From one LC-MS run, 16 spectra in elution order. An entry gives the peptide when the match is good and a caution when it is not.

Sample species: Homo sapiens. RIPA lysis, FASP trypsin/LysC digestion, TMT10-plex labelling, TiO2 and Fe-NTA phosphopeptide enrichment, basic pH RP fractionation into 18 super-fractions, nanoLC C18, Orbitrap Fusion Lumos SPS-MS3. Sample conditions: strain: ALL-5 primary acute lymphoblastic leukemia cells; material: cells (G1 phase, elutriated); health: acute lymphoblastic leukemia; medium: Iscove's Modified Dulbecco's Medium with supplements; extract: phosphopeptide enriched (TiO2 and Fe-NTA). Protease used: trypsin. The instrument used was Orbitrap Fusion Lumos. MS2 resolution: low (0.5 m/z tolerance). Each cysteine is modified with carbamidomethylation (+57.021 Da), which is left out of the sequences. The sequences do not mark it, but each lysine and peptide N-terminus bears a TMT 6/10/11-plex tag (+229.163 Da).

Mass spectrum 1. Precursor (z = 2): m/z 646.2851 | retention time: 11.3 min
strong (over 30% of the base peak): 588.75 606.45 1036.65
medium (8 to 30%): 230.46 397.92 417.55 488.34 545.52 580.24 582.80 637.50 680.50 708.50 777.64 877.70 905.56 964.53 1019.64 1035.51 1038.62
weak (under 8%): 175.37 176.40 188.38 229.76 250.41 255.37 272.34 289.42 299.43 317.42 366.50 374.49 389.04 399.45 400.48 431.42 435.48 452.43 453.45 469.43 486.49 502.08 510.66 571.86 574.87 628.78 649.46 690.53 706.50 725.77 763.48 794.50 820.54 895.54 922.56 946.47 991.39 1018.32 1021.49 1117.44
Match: SGGGGYS[+79.9663]QNR (very high)
Modifications: phosphorylation on S7 | Molecular formula: C46[13C]4H80N16[15N]O21P
Interpreted peaks:
417.55,y3
317.42,b1
431.42,b3
545.52,b5
708.50,b6
272.34,y2-NH3
486.49,y4-H3PO4
649.46,y5-H3PO4
706.50,y6-H3PO4
763.48,y7-H3PO4
820.54,y8-H3PO4
877.70,y9-H3PO4
690.53,b6-H2O
777.64,b7-H3PO4
905.56,b8-H3PO4
1019.64,b9-H3PO4
680.50,a6
488.34,y9²⁺ or b4
637.50,p-H2O²⁺

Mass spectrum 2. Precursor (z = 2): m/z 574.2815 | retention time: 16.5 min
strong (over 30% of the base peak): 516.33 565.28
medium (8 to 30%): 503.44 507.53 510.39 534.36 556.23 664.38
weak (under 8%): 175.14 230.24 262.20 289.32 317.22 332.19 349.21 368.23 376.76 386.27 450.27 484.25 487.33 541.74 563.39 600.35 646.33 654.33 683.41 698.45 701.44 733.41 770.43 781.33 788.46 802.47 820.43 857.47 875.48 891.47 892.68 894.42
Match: SS[+79.9663]TLTSSR (high)
Modifications: phosphorylation on S2 | Molecular formula: C40[13C]4H80N12[15N]O20P
Interpreted peaks:
175.14,y1
262.20,y2
349.21,y3
450.27,y4
563.39,y5
664.38,y6
317.22,b1
484.25,b2
698.45,b4
733.41,y7-H3PO4
386.27,b2-H3PO4
487.33,b3-H3PO4
600.35,b4-H3PO4
701.44,b5-H3PO4
781.33,b5-H2O
788.46,b6-H3PO4
875.48,b7-H3PO4
565.28,p-H2O²⁺

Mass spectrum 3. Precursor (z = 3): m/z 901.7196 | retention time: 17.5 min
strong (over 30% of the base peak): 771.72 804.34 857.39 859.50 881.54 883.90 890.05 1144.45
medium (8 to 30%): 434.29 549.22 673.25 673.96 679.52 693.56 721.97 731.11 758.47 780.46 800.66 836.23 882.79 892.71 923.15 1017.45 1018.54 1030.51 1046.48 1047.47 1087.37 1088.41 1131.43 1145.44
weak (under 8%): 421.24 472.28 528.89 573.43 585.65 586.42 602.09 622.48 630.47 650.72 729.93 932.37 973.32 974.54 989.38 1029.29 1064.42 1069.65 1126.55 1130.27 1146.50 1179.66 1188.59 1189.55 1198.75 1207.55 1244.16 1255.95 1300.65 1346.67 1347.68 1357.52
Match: GGGAGGSSVGTGGGGTGGVGGGAGS[+79.9663]EDSGDR (high)
Modifications: phosphorylation on S25 | Molecular formula: C97[13C]4H165N35[15N]O49P
Interpreted peaks:
434.29,y4
549.22,y5
973.32,y9
1030.51,y10
1087.37,y11
1144.45,y12
622.48,y13²⁺
1300.65,y14
1357.52,y15
679.52,y15²⁺
729.93,y16²⁺
758.47,y17²⁺
923.15,y22²⁺
472.28,b4
586.42,b6
673.25,b7
859.50,b9
1017.45,b11
1188.59,b14
1346.67,b16
673.96,b16²⁺
731.11,b18²⁺
780.46,b19²⁺
1207.55,b29²⁺
804.34,y8-H3PO4
932.37,y10-H3PO4
989.38,y11-H3PO4
1046.48,y12-H3PO4
573.43,y13-H3PO4²⁺
630.47,y15-H3PO4²⁺
693.56,b17-H2O²⁺
721.97,b18-H2O²⁺
771.72,b19-H2O²⁺
892.71,b23-H2O²⁺
1130.27,b28-H3PO4²⁺
1018.54,b11 iso1
1047.47,y12-H3PO4 iso1
1088.41,y11 iso1
1145.44,y12 iso1
1347.68,b16 iso1

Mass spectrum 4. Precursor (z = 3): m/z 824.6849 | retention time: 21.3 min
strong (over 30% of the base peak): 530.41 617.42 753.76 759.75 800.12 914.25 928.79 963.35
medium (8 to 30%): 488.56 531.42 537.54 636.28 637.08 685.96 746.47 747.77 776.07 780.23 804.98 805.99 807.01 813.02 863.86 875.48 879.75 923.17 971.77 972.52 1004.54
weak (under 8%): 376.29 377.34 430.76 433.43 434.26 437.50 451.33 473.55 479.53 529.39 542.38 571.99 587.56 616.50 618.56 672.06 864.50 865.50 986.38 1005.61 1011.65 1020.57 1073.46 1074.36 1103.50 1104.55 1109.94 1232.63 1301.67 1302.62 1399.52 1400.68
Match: SRS[+79.9663]TCGDS[+79.9663]EVEEESPGK (low); alternatively S[+79.9663]RSTCGDS[+79.9663]EVEEESPGK (low); alternatively SRST[+79.9663]CGDS[+79.9663]EVEEESPGK (very low)
The doubt is over which residue is modified.
Interpreted peaks, assuming the first:
376.29,y1
433.43,y2
530.41,y3
617.42,y4
746.47,y5
875.48,y6
1004.54,y7
1103.50,y8
1232.63,y9
1399.52,y10
1073.46,b7
537.54,b7²⁺
863.86,b12²⁺
928.79,b13²⁺
1301.67,y10-H3PO4
542.38,b3-H3PO4
430.76,b6-H3PO4²⁺
488.56,b7-H3PO4²⁺
571.99,b8-H3PO4²⁺
636.28,b9-H3PO4²⁺
685.96,b10-H3PO4²⁺
879.75,b13-H3PO4²⁺
923.17,b14-H3PO4²⁺
971.77,b14²⁺ or b15-H3PO4²⁺
377.34,y1 iso1
434.26,y2 iso1
531.42,y3 iso1
618.56,y4 iso1
1005.61,y7 iso1
1074.36,b7 iso1
1104.55,y8 iso1
1302.62,y10-H3PO4 iso1
1400.68,y10 iso1

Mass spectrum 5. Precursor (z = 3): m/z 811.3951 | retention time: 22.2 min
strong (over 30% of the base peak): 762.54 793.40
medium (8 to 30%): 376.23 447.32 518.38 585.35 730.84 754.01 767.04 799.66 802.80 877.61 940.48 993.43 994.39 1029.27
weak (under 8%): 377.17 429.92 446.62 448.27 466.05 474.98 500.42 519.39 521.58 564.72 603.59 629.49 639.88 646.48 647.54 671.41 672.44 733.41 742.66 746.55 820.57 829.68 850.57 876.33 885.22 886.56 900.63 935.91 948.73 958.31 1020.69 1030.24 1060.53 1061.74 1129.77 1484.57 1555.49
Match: LEQASGASSS[+79.9663]QEAGSSQAAK (low); alternatively LEQASGAS[+79.9663]SSQEAGSSQAAK (very low); alternatively LEQASGASS[+79.9663]SQEAGSSQAAK (very low); alternatively LEQAS[+79.9663]GASSSQEAGSSQAAK (very low)
The doubt is over which residue is modified.
Interpreted peaks, assuming the first:
376.23,y1
447.32,y2
518.38,y3
646.48,y4
733.41,y5
820.57,y6
877.61,y7
948.73,y8
671.41,b4
886.56,b7
1484.57,b12
850.57,b15²⁺
958.31,b17²⁺
993.43,b18²⁺
1029.27,b19²⁺
377.17,y1 iso1
448.27,y2 iso1
519.39,y3 iso1
647.54,y4 iso1

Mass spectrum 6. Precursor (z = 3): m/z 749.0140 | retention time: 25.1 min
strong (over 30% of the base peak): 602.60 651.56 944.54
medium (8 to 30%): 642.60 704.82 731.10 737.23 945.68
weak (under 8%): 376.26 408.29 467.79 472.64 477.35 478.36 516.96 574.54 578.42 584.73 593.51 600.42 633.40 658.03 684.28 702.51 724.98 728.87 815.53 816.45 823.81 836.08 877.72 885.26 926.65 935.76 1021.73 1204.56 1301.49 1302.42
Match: AGLESGAEPGDGDS[+79.9663]DTTK (high); alternatively AGLESGAEPGDGDSDT[+79.9663]TK (very low)
The doubt is over which residue is modified.
Modifications: phosphorylation on S14 | Molecular formula: C83[13C]8H148N21[15N]2O40P
Interpreted peaks, assuming the first:
376.26,y1
477.35,y2
578.42,y3
574.54,y8²⁺
1204.56,y9
651.56,y10²⁺
600.42,b4
815.53,b7
642.60,y10-H2O²⁺
702.51,y12-H3PO4²⁺
731.10,y13-H3PO4²⁺
684.28,b13-H2O²⁺
602.60,y9²⁺ or y10-H3PO4²⁺
944.54,b8 or y16²⁺
478.36,y2 iso1
816.45,b7 iso1

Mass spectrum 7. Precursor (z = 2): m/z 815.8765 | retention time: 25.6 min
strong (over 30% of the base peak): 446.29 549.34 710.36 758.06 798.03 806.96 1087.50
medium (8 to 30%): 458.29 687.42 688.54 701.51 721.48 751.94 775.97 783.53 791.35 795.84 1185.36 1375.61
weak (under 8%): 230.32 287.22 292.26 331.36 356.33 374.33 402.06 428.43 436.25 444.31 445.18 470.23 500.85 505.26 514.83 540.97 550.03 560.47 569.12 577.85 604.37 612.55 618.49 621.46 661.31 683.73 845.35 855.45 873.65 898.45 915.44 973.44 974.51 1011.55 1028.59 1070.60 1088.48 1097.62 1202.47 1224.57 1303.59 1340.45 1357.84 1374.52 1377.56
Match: TDNQARLS[+79.9663]GSCL (very high)
Modifications: phosphorylation on S8 | Molecular formula: C59[13C]4H109N19[15N]O26PS
Interpreted peaks:
292.26,y2
436.25,y4
1185.36,y10
331.36,b1
446.29,b2
560.47,b3
688.54,b4
915.44,b6
458.29,b6²⁺
1028.59,b7
505.26,y5-H3PO4
845.35,y8-H3PO4
973.44,y9-H3PO4
1087.50,y10-H3PO4
1202.47,y11-H3PO4
898.45,b6-NH3
1011.55,b7-NH3
1097.62,b8-H3PO4
549.34,b8-H3PO4²⁺
577.85,b9-H3PO4²⁺
621.46,b10-H3PO4²⁺
701.51,b11-H3PO4²⁺
1224.57,a9
806.96,p-H2O²⁺
1088.48,y10-H3PO4 iso1

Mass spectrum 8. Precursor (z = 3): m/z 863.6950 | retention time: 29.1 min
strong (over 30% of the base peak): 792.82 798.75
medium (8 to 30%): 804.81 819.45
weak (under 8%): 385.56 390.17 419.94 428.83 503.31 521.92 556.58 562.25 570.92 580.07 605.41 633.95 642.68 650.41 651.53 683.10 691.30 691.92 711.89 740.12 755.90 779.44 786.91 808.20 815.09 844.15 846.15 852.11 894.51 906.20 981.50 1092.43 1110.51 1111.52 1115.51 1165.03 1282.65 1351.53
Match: S[+79.9663]RINSSGES[+79.9663]GDESDEFLQSR (low); alternatively SRINS[+79.9663]SGES[+79.9663]GDESDEFLQSR (very low); alternatively SRINSS[+79.9663]GES[+79.9663]GDESDEFLQSR (very low)
The doubt is over which residue is modified.
Interpreted peaks, assuming the first:
503.31,y4
650.41,y5
779.44,y6
894.51,y7
981.50,y8
1110.51,y9
1282.65,y11
570.92,b8²⁺
804.81,b12²⁺
1351.53,y12-H3PO4
385.56,b5-H3PO4²⁺
605.41,b9-H3PO4²⁺
691.30,b11-H3PO4²⁺
755.90,b12-H3PO4²⁺
1111.52,y9 iso1

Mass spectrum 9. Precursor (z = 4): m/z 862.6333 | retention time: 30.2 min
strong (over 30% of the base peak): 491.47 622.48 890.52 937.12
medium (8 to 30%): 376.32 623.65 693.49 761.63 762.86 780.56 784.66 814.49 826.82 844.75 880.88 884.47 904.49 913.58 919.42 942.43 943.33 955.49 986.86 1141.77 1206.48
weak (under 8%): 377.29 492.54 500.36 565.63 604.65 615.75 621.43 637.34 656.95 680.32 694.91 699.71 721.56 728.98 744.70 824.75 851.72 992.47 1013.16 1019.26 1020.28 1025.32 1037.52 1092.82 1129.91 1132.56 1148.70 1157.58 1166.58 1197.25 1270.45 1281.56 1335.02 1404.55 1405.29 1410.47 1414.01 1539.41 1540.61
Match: NS[+79.9663]STDQGS[+79.9663]DEEGSLQKEQESAMDK (low); alternatively NSS[+79.9663]TDQGS[+79.9663]DEEGSLQKEQESAMDK (very low); alternatively NSST[+79.9663]DQGS[+79.9663]DEEGSLQKEQESAMDK (very low)
The doubt is over which residue is modified.
Interpreted peaks, assuming the first:
376.32,y1
491.47,y2
622.48,y3
693.49,y4
780.56,y5
826.82,y10²⁺
955.49,y13²⁺
637.34,y13³⁺
814.49,b5
942.43,b6
1281.56,b9
1410.47,b10
1206.48,b17²⁺
1270.45,b18²⁺
1335.02,b19²⁺
1414.01,b21²⁺
784.66,y17-H3PO4³⁺
500.36,b3-H3PO4
1092.82,b16-H3PO4²⁺
1141.77,b16²⁺ or y16²⁺
377.29,y1 iso1
492.54,y2 iso1
623.65,y3 iso1
943.33,b6 iso1

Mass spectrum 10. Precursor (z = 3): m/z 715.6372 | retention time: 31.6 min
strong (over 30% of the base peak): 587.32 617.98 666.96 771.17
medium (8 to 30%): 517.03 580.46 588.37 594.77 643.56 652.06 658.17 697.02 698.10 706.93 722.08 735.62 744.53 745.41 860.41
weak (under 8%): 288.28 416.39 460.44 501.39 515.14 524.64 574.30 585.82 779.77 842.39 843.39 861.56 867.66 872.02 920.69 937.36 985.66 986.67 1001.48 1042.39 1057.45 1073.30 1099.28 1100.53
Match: GESAADS[+79.9663]DGWDSAPSDLR (high); alternatively GES[+79.9663]AADSDGWDSAPSDLR (very low)
The doubt is over which residue is modified.
Modifications: phosphorylation on S7 | Molecular formula: C82[13C]4H131N23[15N]O38P
Interpreted peaks, assuming the first:
288.28,y2
587.32,y5
745.41,y7
860.41,y8
574.30,b4
1042.39,b8
1099.28,b9
643.56,b10²⁺
744.53,b12²⁺
842.39,y8-H2O
1001.48,b9-H3PO4
501.39,b9-H3PO4²⁺
652.06,b11-H3PO4²⁺
771.17,b13-H2O²⁺
588.37,y5 iso1
843.39,y8-H2O iso1
861.56,y8 iso1

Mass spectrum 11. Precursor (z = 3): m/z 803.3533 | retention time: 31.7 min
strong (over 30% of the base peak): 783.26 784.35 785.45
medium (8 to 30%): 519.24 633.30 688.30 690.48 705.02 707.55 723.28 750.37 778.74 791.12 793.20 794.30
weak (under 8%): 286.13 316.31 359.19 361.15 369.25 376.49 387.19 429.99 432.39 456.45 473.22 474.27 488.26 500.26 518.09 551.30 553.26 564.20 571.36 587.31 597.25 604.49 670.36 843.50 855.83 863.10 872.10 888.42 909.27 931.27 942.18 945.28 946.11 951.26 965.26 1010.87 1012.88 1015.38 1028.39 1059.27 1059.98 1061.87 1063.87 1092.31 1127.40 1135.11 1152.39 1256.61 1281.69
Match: SLS[+79.9663]TGGSEVENEDAGFSAADR (low); alternatively SLSTGGS[+79.9663]EVENEDAGFSAADR (very low); alternatively S[+79.9663]LSTGGSEVENEDAGFSAADR (very low); alternatively SLST[+79.9663]GGSEVENEDAGFSAADR (very low)
The doubt is over which residue is modified.
Interpreted peaks, assuming the first:
361.15,y3
519.24,y5
723.28,y7
909.27,y9
1152.39,y11
690.48,y13²⁺
855.83,y17²⁺
597.25,b3
1028.39,b8
1127.40,b9
750.37,b12²⁺
843.50,b14²⁺
945.28,b16²⁺
1059.98,b19²⁺
1015.38,b18-H2O²⁺
784.35,a6

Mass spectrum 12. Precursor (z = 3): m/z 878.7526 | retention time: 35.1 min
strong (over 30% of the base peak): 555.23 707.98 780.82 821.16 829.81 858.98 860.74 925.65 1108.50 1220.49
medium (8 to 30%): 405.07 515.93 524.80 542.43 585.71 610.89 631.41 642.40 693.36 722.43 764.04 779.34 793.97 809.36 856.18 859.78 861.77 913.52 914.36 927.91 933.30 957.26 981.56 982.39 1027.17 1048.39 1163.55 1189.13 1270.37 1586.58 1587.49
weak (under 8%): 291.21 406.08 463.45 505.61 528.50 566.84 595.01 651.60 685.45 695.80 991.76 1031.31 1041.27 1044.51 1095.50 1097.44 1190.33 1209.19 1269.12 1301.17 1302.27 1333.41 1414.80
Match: LCQPQSTGSLLGDPAASS[+79.9663]PPGER (moderate); alternatively LCQPQSTGSLLGDPAAS[+79.9663]SPPGER (very low)
The doubt is over which residue is modified.
Interpreted peaks, assuming the first:
555.23,y5
722.43,y6
809.36,y7
405.07,y7²⁺
1048.39,y10
524.80,y10²⁺
1163.55,y11
1220.49,y12
610.89,y12²⁺
1333.41,y13
631.41,b3
856.18,b5
1044.51,b7
1414.80,b11
707.98,b11²⁺
1586.58,b13
793.97,b13²⁺
913.52,b16²⁺
957.26,b17²⁺
933.30,y9-H2O
1097.44,y22-H3PO4²⁺
991.76,b18-H3PO4²⁺
1587.49,b13 iso1

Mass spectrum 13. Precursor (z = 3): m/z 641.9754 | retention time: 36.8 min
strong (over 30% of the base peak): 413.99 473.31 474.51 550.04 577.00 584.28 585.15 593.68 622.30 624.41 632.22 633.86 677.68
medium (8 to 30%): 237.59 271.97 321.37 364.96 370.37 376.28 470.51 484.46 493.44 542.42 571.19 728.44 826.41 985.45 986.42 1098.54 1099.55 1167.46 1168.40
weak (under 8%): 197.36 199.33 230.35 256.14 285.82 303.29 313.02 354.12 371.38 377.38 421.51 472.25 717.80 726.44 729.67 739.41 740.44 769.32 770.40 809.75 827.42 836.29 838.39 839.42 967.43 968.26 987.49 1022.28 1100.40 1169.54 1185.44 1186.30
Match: SGS[+79.9663]LDSELSVS[+79.9663]PK (moderate); alternatively S[+79.9663]GSLDSELSVS[+79.9663]PK (very low)
The doubt is over which residue is modified.
Interpreted peaks, assuming the first:
376.28,y1
473.31,y2
237.59,y2²⁺
739.41,y4
370.37,y4²⁺
826.41,y5
413.99,y5²⁺
470.51,y6²⁺
769.32,b5
985.45,b7
493.44,b7²⁺
1098.54,b8
550.04,b8²⁺
1185.44,b9
593.68,b9²⁺
542.42,y3-H3PO4
271.97,y3-H3PO4²⁺
728.44,y5-H3PO4
364.96,y5-H3PO4²⁺
421.51,y6-H3PO4²⁺
838.39,b6-H2O
967.43,b7-H2O
484.46,b7-H2O²⁺
1167.46,b9-H2O
584.28,b9-H2O²⁺
633.86,b10-H2O²⁺
677.68,b11-H3PO4²⁺
377.38,y1 iso1
474.51,y2 iso1
770.40,b5 iso1
827.42,y5 iso1
968.26,b7-H2O iso1
986.42,b7 iso1
1099.55,b8 iso1
1168.40,b9-H2O iso1

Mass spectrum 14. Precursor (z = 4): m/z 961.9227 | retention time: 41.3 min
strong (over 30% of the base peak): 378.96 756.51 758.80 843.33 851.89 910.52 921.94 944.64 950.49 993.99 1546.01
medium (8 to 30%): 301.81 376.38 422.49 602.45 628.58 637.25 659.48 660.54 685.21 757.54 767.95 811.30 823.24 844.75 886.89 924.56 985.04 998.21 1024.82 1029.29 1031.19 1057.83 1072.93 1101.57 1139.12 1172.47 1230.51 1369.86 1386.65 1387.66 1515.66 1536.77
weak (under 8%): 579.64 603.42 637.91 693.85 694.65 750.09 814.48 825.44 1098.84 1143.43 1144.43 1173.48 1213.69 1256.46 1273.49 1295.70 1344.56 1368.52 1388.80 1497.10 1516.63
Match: ALS[+79.9663]EEM[+15.9949]ADTLEEGSASPTS[+79.9663]PDYSLDSPGPEK (very low); alternatively ALS[+79.9663]EEM[+15.9949]ADTLEEGSAS[+79.9663]PTSPDYSLDSPGPEK (very low); alternatively ALS[+79.9663]EEM[+15.9949]ADTLEEGSASPTSPDYS[+79.9663]LDSPGPEK (very low)
The doubt is over which residue is modified.
Interpreted peaks, assuming the first:
376.38,y1
602.45,y3
301.81,y3²⁺
659.48,y4
756.51,y5
378.96,y5²⁺
422.49,y6²⁺
1029.29,y17²⁺
1230.51,y21²⁺
1172.47,b8
1273.49,b9
1386.65,b10
693.85,b10²⁺
1515.66,b11
825.44,y6-H2O
944.64,y16-H3PO4²⁺
1213.69,b21-H3PO4²⁺
1072.93,b18²⁺ or y18²⁺
603.42,y3 iso1
660.54,y4 iso1
757.54,y5 iso1
1173.48,b8 iso1
1516.63,b11 iso1

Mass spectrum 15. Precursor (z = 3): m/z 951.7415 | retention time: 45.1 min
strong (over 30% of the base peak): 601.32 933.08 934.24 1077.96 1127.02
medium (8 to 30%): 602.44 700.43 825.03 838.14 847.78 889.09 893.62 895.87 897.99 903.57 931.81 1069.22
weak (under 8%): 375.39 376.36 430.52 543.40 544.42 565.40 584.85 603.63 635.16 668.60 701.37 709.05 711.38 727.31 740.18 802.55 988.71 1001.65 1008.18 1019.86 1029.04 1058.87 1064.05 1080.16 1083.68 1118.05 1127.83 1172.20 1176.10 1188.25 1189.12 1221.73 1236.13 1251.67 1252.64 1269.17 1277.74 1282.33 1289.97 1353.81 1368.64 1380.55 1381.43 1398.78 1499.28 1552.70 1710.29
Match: SLLS[+79.9663]VSS[+79.9663]GMEGDNEDNEVPEVTR (low); alternatively SLLS[+79.9663]VS[+79.9663]SGMEGDNEDNEVPEVTR (very low); alternatively SLLSVS[+79.9663]S[+79.9663]GMEGDNEDNEVPEVTR (very low)
The doubt is over which residue is modified.
Interpreted peaks, assuming the first:
375.39,y3
601.32,y5
700.43,y6
709.05,y12²⁺
895.87,y16²⁺
543.40,b3
1251.67,b9
1380.55,b10
1552.70,b12
1127.02,b18²⁺
711.38,b5-H3PO4
825.03,b13-H2O²⁺
1118.05,b18-H2O²⁺
602.44,y5 iso1
701.37,y6 iso1
1252.64,b9 iso1
1381.43,b10 iso1

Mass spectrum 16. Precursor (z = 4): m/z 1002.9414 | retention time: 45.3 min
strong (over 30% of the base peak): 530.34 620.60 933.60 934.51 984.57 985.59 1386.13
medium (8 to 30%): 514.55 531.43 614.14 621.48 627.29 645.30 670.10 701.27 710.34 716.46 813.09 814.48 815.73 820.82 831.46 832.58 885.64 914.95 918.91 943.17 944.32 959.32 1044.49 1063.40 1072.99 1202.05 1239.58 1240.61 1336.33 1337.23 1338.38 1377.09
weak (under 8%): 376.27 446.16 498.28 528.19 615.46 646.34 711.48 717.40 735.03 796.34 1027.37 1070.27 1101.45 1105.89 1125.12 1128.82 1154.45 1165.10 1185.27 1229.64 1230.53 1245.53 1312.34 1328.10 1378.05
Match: TDPASLETGQDSEDDS[+79.9663]GEPEDWVPDPVDADPGK (low); alternatively TDPASLETGQDS[+79.9663]EDDSGEPEDWVPDPVDADPGK (low)
The doubt is over which residue is modified.
Interpreted peaks, assuming the first:
376.27,y1
530.34,y3
645.30,y4
716.46,y5
831.46,y6
1027.37,y8
514.55,y8²⁺
1239.58,y10
620.60,y10²⁺
670.10,y11²⁺
933.60,y15²⁺
446.16,b2
614.14,b4
701.27,b5
814.48,b6
1044.49,b8
1101.45,b9
1229.64,b10
627.29,y4-H2O
796.34,b6-H2O
959.32,b17-H3PO4²⁺
1063.40,b18-H2O²⁺
1336.33,b22²⁺ or b23-H3PO4²⁺
531.43,y3 iso1
646.34,y4 iso1
717.40,y5 iso1
832.58,y6 iso1